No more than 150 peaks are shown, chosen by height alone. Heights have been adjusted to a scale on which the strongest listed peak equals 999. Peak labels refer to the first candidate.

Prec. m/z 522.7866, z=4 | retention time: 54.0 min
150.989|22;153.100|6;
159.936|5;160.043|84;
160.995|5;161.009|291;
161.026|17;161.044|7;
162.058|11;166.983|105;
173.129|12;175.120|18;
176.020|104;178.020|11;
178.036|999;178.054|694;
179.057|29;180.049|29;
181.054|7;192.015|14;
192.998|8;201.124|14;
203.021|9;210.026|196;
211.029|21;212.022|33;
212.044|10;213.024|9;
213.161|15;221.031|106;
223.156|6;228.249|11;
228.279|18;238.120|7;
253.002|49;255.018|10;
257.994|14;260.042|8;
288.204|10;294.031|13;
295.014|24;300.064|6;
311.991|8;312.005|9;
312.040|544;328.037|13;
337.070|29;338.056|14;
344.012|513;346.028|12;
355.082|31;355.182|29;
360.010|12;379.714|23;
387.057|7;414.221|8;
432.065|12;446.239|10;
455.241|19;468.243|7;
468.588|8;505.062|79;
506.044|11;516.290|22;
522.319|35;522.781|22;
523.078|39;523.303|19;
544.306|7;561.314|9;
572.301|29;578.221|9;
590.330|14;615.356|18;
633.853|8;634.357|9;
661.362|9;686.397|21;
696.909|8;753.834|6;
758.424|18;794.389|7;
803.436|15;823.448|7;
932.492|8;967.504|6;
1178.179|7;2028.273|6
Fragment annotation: 175.120 y1, 516.290 y5, 615.356 y6, 686.397 y7, 823.448 y8, 967.504 y10, 590.330 y12²⁺, 633.853 y13²⁺, 572.301 b5, 355.182 b6²⁺, 455.241 b8²⁺, 561.314 b10²⁺, 446.239 b8-H2O²⁺, 544.306 a5, 634.357 y13²⁺+i
Peptide: RVNMAHLSIVGSHAVNGVAR
Conf.: good, 90%
Other possibilities: none in contention
PTMs: none
Chemical formula: C88H150N32O25S
Mass error: +0.1 ppm
Explained intensity: 5%
Cleavages seen: 10 of 19
Neutral mass: 2087.117 Da

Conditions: Sample: Temnothorax nylanderi. Digestion: trypsin. Precursors were fragmented using HCD; instrument: Q Exactive HF.